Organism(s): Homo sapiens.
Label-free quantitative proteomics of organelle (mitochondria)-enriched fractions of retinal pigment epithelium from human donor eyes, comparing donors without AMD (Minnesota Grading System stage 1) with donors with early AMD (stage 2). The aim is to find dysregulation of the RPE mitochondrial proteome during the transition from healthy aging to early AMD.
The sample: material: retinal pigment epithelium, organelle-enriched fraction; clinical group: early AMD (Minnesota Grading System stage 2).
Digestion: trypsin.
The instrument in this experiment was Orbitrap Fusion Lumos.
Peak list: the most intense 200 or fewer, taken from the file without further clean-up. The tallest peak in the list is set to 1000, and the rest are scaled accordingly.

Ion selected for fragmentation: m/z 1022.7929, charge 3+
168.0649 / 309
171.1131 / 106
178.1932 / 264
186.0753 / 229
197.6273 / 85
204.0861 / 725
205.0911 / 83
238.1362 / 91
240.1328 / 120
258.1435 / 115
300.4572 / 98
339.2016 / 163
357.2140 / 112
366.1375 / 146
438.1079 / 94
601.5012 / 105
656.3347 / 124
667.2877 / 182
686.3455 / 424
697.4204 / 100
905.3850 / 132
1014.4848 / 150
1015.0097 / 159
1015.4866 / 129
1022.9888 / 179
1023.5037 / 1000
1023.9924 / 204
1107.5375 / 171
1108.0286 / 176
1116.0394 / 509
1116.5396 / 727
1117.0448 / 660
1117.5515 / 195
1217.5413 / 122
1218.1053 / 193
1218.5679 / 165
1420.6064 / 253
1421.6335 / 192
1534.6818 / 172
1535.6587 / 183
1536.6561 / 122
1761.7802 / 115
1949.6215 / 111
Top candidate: VASVININPNTTHSTGSC(+57.02)R, glycosylated (about 1038 Da of glycan, composition uncertain), probability 90%
Precursor neutral mass: 3065.357 Da
Fragment ions: {"1116.5396": "Y1²⁺+i", "204.0861": "ox HexNAc", "1117.0448": "Y1²⁺+2i", "1116.0394": "Y1²⁺", "168.0649": "ox HexNAc-2H2O", "186.0753": "ox HexNAc-H2O", "1117.5515": "Y1²⁺+3i", "667.2877": "y6", "339.2016": "b4-H2O", "1014.4848": "Y0²⁺", "366.1375": "ox HexHexNAc", "905.3850": "y8", "1217.5413": "y11", "240.1328": "b3-H2O", "258.1435": "b3", "357.2140": "b4", "171.1131": "b2", "697.4204": "b7", "205.0911": "ox HexNAc+i"}